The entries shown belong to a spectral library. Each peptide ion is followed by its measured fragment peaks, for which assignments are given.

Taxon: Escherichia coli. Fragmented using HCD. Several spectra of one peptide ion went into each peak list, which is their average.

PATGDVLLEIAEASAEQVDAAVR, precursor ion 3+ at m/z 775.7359
101.071|20 imm Q; 102.055|22 imm E; 110.071|29; 120.081|40; 129.102|28; 130.086|14; 136.076|25; 141.102|12 a2;
143.118|19; 147.113|24; 157.134|16; 158.092|18 y1-NH3; 169.097|16 b2; 171.112|23; 173.092|15; 175.119|100 y1;
183.113|14; 185.129|12; 187.072|12; 197.128|13; 200.139|12; 201.124|19; 212.104|12; 215.138|18;
228.134|13; 229.118|15; 242.149|21 a3; 244.167|13; 345.224|60 y3; 416.261|28 y4; 418.222|12; 427.184|17;
442.194|12 b5; 442.279|24; 458.181|18; 463.173|43; 531.290|34 y5; 541.264|13 b6; 630.355|18 y6; 654.352|21 b7;
660.336|18; 724.675|13; 731.012|12; 736.684|29; 740.682|15; 744.370|11; 745.019|12; 751.019|19;
756.364|11; 756.695|21; 758.414|12 y7; 759.417|13; 762.367|13; 767.432|24 b8; 777.413|38; 859.411|11;
875.467|15; 877.410|35; 887.449|18 y8; 896.474|25 b9; 1002.528|13; 1045.527|13 y10; 1046.526|21; 1190.616|15
Assignment confidence: firm

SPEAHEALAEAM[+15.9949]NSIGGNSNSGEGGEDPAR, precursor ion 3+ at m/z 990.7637
104.052|3 imm M; 110.071|6 imm H; 120.080|4; 136.075|3; 147.113|4; 173.128|35 SI-CO internal; 175.089|3; 175.119|19 y1;
184.071|4; 197.128|4; 201.123|15 SI internal; 242.150|5; 258.145|19 SIG internal; 272.123|6 AEA internal; 301.189|8; 311.172|7;
315.112|3; 325.197|3 y3-H2O; 326.180|4 y3-NH3; 329.181|18; 343.209|100 y3; 398.204|3; 424.255|4; 442.264|5;
458.233|8 y4; 511.283|3; 564.241|4 PEAHE internal; 635.277|6 PEAHEA internal; 644.304|4 y6; 701.319|17 y7; 748.364|5; 819.410|6;
835.398|6 b8; 887.385|12 y9; 906.424|4 b9; 948.447|7; 963.467|6; 974.408|12 y10; 975.435|5; 1019.490|6;
1035.482|6 b10; 1076.547|5; 1088.467|6 y11; 1092.534|6; 1106.514|5 b11; 1132.563|17; 1148.566|4; 1163.569|8;
1175.484|8 y12; 1219.600|4; 1276.649|6; 1289.555|3 y13; 1290.551|4 y13 M+1; 1346.569|5 y14; 1347.638|9; 1351.603|5;
1386.554|9 y15-NH3; 1403.580|28 y15; 1413.713|3; 1476.734|6; 1516.692|4 y16; 1517.671|3 y16 M+1; 1547.752|4; 1562.838|4
Assignment confidence: firm

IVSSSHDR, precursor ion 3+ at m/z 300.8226
101.108|19; 102.055|17; 110.071|55 imm H; 112.087|14 imm R-NH3; 115.087|4; 116.071|8; 123.117|13; 129.066|17;
129.102|30; 130.086|11; 141.102|5; 143.118|6; 147.076|28 SS-CO internal; 147.112|11; 155.081|4; 157.061|5 SS-H2O internal;
157.108|5 y1-H2O; 158.092|14 y1-NH3; 159.112|17 VS-CO internal; 169.097|4 VS-H2O internal; 173.128|13; 175.071|14 SS internal; 175.119|100 y1; 185.165|37 a2;
187.107|8 VS internal; 197.104|5 SH-CO internal; 199.112|6; 213.159|4 b2; 214.105|37 y3^2; 225.098|16 SH internal; 234.104|4; 248.616|9 y4-H2O^2;
253.092|8 HD internal; 257.621|35 y4^2; 273.118|4 y2-NH3; 283.042|12; 283.620|5; 284.186|7; 288.203|4; 290.145|24 y2;
292.132|7 y5-H2O^2; 292.188|9; 292.684|7; 303.214|9; 326.643|4; 335.648|6 y6-H2O^2; 338.181|7; 344.654|25 y6^2;
359.203|7; 372.199|12; 399.210|10; 410.175|6 y3-NH3; 427.205|27 y3; 442.276|4; 472.287|4; 496.227|4 y4-H2O;
497.210|4 y4-NH3; 514.238|47 y4; 583.255|5 y5-H2O; 584.244|4 y5-NH3; 601.268|42 y5; 670.286|6 y6-H2O; 671.277|5 y6-NH3; 688.299|58 y6
Assignment confidence: firm

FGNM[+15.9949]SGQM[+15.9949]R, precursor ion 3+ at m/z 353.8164
110.071|9; 112.051|64; 120.081|100 imm F; 136.061|47; 152.057|11; 175.119|21 y1; 199.688|10; 205.097|16 b2;
247.135|15; 257.150|8; 311.657|42; 319.140|17 b3; 322.153|14 y2; 365.204|14; 376.178|32; 379.151|9;
434.218|15; 443.232|11 y4-CH4SO; 445.070|11; 493.263|17; 507.235|15 y4; 529.311|12; 530.279|16; 588.267|11;
594.269|42 y5; 605.282|11; 622.310|14; 706.328|68; 707.344|16; 723.349|13; 751.353|18; 835.280|9;
837.371|40; 912.374|11 y8; 966.396|13
Assignment confidence: firm

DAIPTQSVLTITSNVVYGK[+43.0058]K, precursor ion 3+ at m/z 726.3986
101.071|9 imm Q; 120.081|15; 127.087|8; 129.102|16 y1-H2O; 130.086|9 y1-NH3; 136.076|11 imm Y; 147.113|19 y1; 159.076|29 a2;
171.113|12; 186.124|11; 187.071|73 b2; 187.144|10; 199.108|11; 258.144|11; 272.127|12; 272.156|12;
286.139|25; 300.155|30 b3; 309.155|30 PTQ-H2O internal; 327.166|34 PTQ internal; 329.180|9; 332.228|10; 339.202|12; 349.187|9;
357.176|33; 357.214|17; 358.210|7 y3-NH3; 375.235|26 y3; 396.187|17; 414.197|23 PTQS internal; 428.251|13 QSVL internal; 456.247|9;
485.273|10; 495.257|21; 499.798|21; 513.268|20 PTQSV internal; 521.272|12 y4-NH3; 535.317|9; 538.299|41 y4; 594.362|20;
608.339|8; 620.341|9 y5-NH3; 637.366|41 y5; 691.376|10; 709.386|33; 736.434|8 y6; 822.470|19; 850.477|12 y7;
894.505|8; 901.537|7; 918.018|8; 920.486|8 y8-NH3; 923.521|9; 937.509|18 y8; 995.550|17; 998.588|100;
1021.529|17 y9-NH3; 1038.561|31 y9; 1069.625|37; 1151.656|10; 1209.676|8; 1252.688|17 y11; 1322.768|11; 1365.771|15 y12
Assignment confidence: firm